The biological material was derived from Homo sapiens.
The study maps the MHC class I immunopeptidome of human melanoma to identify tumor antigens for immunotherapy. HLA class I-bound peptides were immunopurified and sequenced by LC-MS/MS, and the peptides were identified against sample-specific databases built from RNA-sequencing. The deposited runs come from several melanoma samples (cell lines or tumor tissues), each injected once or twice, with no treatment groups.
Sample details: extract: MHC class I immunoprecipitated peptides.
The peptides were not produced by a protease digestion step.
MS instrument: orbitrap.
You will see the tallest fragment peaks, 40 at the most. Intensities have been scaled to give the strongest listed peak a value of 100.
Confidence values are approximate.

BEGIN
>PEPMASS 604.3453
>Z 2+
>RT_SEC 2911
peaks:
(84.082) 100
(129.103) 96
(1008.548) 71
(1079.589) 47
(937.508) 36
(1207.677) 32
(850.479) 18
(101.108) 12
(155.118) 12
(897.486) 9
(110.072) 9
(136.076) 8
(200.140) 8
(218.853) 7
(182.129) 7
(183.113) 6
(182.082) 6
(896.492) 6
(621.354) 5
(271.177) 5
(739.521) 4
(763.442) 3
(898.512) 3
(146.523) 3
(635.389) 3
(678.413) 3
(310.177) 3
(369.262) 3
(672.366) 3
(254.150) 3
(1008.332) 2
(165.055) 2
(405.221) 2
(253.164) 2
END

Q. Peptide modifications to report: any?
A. No, none to report.

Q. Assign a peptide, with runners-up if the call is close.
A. KAASSQLRALY (confidence 0.99)

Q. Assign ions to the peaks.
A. 84.082 = Imm-K-NH3; 1008.548 = y9; 1079.589 = y10; 937.508 = y8; 1207.677 = precursor; 850.479 = y7; 101.108 = a1; 136.076 = Imm-Y; 200.140 = b2; 182.129 = b2-H2O; 183.113 = b2-NH3; 182.082 = y1; 896.492 = b9-NH3; 271.177 = b3; 763.442 = y6; 635.389 = y5; 254.150 = b3-NH3; 253.164 = b3-H2O